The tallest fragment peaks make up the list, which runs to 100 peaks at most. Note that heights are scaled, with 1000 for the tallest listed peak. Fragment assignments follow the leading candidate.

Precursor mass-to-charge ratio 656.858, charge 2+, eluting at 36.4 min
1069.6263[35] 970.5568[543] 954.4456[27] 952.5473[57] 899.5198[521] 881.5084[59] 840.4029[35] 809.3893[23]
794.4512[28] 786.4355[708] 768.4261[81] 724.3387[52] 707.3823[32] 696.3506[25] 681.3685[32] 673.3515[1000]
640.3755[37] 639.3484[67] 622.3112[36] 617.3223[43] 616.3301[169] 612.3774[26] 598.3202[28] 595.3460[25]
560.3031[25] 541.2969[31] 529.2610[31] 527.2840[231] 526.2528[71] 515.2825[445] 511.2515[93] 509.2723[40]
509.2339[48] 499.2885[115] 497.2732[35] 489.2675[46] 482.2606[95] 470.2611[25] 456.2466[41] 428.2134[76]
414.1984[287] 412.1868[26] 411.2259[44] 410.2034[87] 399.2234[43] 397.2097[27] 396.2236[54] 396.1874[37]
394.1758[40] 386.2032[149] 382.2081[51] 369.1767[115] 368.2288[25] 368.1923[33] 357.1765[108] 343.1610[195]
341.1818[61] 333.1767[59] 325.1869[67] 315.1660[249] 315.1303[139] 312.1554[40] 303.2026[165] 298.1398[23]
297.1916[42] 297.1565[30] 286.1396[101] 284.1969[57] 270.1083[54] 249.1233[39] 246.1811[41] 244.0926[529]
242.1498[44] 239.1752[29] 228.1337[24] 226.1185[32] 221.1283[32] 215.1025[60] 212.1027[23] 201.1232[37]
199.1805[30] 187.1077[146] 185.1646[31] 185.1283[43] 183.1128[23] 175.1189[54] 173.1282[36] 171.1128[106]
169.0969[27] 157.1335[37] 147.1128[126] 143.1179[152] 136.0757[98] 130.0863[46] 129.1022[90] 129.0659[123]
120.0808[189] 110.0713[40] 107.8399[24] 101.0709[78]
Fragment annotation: 673.3515 = y7; 786.4355 = y8; 970.5568 = y10; 244.0926 = b3; 899.5198 = y9; 515.2825 = y5; 414.1984 = b5; 315.1660 = a4; 527.2840 = b6; 343.1610 = b4; 616.3301 = y6; 303.2026 = y3; 143.1179 = int VA-CO; 386.2032 = a5; 187.1077 = int DV-CO; 147.1128 = y1; 129.0659 = b2; 369.1767 = int PDGV; 499.2885 = a6; 357.1765 = int ADVA; 171.1128 = int VA; 286.1396 = int ADV; 129.1022 = y1-H2O; 768.4261 = y8-H2O; 101.0709 = a2; 215.1025 = int DV; 881.5084 = y9-H2O; 284.1969 = int VAL; 952.5473 = y10-H2O; 270.1083 = int PDG; 130.0863 = y1-NH3; 399.2234 = int DVAL; 185.1283 = int AL; 246.1811 = y2; 509.2723 = b6-H2O; 396.1874 = b5-H2O; 157.1335 = int AL-CO; 1069.6263 = y11; 497.2732 = y5-H2O; 598.3202 = y6-H2O
Suggested sequence: GADVALIGTPDGVK
Assignment confidence: 0.99
Mods: none | Chemical formula: C57H97N15O20 | Intensity explained: 73% | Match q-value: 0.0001 | Precursor neutral mass: 1311.701 Da | Residues whose order the peaks leave open: G1-A2, P10-D11

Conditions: The digest was prepared with trypsin. The mass spectrometer used was Orbitrap Exploris 480, with HCD as the fragmentation method.